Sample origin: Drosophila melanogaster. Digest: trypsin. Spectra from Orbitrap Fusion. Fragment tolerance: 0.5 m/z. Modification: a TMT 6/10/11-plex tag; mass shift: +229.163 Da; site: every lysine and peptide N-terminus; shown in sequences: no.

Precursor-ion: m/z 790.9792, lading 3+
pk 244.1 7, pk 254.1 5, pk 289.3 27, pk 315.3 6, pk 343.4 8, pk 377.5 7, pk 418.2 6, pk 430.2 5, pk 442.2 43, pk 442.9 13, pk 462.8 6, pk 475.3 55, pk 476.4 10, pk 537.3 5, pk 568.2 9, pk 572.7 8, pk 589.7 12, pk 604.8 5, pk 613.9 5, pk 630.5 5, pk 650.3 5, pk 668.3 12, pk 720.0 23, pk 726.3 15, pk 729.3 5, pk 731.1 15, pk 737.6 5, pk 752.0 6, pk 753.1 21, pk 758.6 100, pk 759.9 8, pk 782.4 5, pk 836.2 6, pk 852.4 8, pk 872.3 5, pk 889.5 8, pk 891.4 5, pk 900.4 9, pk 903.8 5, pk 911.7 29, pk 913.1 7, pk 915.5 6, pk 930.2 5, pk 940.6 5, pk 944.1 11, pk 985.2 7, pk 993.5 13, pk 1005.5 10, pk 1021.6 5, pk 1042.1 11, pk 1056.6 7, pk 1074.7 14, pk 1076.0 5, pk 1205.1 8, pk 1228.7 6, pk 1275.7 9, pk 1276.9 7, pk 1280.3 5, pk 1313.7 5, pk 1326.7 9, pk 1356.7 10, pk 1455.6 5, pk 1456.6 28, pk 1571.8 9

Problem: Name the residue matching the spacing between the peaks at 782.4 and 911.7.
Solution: The step is 129.3; glutamate (E) has residue mass 129.0 and matches it.

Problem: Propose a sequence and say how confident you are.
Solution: IVPENEYS[+79.9663]DS[+79.9663]EDEGEGGR, highly likely, 95%

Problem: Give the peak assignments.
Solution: 289.3 -> y3+, 418.2 -> y4+, 475.3 -> y5+, 731.1 -> y12++, 852.4 -> y14++, 343.4 -> b1+, 442.2 -> b2+, 668.3 -> b4+, 782.4 -> b5+, 911.7 -> b6+, 1074.7 -> b7+, 1356.7 -> b9+, 1042.1 -> b15++, 1056.6 -> b7-H2O+, 1021.6 -> b16-H3PO4++, 315.3 -> a1+, 758.6 -> precursor-H3PO4+++, 476.4 -> y5+ iso1

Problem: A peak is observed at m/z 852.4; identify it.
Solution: m/z 852.4 corresponds to y14++, i.e. the last 14 residues (NEYSDSEDEGEGGR), charge 2+.

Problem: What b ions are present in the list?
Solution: b1, b2, b4, b5, b6, b7, b9 and b15.

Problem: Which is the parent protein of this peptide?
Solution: Histone deacetylase HDAC1 (HDAC1, Q94517), residues 412 to 429; the same sequence is also encoded elsewhere (other genes: 1).

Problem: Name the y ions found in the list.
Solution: y3, y4, y5, y12 and y14.